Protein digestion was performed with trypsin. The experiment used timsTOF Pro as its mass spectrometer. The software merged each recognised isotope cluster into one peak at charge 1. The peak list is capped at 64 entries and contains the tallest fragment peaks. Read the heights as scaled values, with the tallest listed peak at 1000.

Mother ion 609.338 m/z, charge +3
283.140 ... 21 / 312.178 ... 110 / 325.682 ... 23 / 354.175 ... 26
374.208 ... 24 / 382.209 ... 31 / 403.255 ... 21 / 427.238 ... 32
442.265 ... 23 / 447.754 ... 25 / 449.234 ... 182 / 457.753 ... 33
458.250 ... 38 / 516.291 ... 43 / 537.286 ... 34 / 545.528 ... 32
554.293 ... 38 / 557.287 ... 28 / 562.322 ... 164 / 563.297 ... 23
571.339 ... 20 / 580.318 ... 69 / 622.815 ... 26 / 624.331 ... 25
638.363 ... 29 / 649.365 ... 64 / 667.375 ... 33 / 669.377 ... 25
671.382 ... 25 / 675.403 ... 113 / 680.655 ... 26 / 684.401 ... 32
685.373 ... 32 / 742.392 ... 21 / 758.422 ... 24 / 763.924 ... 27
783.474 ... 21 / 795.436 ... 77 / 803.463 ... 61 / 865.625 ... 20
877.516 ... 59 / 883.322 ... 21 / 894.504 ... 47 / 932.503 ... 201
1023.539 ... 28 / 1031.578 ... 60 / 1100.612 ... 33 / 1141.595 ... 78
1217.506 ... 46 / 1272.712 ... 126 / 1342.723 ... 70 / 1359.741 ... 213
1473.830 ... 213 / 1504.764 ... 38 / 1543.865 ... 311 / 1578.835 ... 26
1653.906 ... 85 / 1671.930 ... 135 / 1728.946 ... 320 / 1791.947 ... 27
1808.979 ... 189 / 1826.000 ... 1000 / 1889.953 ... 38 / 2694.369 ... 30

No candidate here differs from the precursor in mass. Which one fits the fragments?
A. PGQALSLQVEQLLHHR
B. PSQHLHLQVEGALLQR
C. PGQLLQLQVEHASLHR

Answer A: PGQALSLQVEQLLHHR.

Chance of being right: 99%
Assigned peaks: 1826.000 is p, 1728.946 is y15, 1543.865 is y13, 1359.741 is y11, 932.503 is y7, 449.234 is y3, 562.322 is y4, 1671.930 is y14, 1272.712 is y10, 675.403 is y5, 312.178 is y2, 1653.906 is y14-H2O, 795.436 is b8, 1342.723 is y11-NH3, 580.318 is y9²⁺, 649.365 is b7-H2O, 803.463 is y6, 1031.578 is y8, 894.504 is b9, 516.291 is y8²⁺, 554.293 is b6, 458.250 is y7-H2O²⁺+i, 457.753 is y7-H2O²⁺, 667.375 is b7, 1023.539 is b10, 763.924 is y13-NH3²⁺, 354.175 is b4, 442.265 is int LSLQ, 283.140 is b3